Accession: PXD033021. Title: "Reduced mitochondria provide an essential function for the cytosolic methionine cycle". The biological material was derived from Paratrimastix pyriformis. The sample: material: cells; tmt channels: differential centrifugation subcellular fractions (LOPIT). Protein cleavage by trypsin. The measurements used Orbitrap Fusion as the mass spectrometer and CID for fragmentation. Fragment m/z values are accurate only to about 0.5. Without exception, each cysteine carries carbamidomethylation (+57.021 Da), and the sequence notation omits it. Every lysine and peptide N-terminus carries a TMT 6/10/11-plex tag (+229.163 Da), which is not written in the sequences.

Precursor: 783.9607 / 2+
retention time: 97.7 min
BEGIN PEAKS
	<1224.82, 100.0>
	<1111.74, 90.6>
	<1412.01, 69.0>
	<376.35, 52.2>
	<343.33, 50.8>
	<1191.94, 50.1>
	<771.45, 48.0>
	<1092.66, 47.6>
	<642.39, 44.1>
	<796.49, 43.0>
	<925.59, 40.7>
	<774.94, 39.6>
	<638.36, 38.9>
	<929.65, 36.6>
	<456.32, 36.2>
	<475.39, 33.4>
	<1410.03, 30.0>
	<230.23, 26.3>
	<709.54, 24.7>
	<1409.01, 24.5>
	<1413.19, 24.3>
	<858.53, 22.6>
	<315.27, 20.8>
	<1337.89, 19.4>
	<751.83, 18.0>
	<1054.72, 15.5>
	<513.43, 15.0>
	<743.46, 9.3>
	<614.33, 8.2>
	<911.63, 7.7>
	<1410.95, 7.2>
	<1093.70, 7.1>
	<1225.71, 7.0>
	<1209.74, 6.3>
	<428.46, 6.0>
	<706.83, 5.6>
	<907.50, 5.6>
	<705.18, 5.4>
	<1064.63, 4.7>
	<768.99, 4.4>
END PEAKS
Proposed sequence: ILGEESAYVK (99%)
PTMs: only the fixed ones
Chemical formula: C66[13C]8H121N13[15N]2O21
Calculated mass: 1565.9071 Da
Cleavages seen: 9 of 9
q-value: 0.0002
Precursor neutral mass: 1565.907 Da
Order not fixed by the main ion series: none
Peak identities: 376.35 y1; 475.39 y2; 638.36 y3; 709.54 y4; 796.49 y5; 925.59 y6; 1054.72 y7; 1111.74 y8; 1224.82 y9; 343.33 b1; 456.32 b2; 513.43 b3; 642.39 b4; 771.45 b5; 858.53 b6; 929.65 b7; 1092.66 b8; 1191.94 b9; 907.50 y6-H2O; 911.63 b7-H2O; 315.27 a1; 428.46 a2; 614.33 a4; 743.46 a5; 1064.63 a8; 774.94 precursor-H2O++; 1225.71 y9 M+1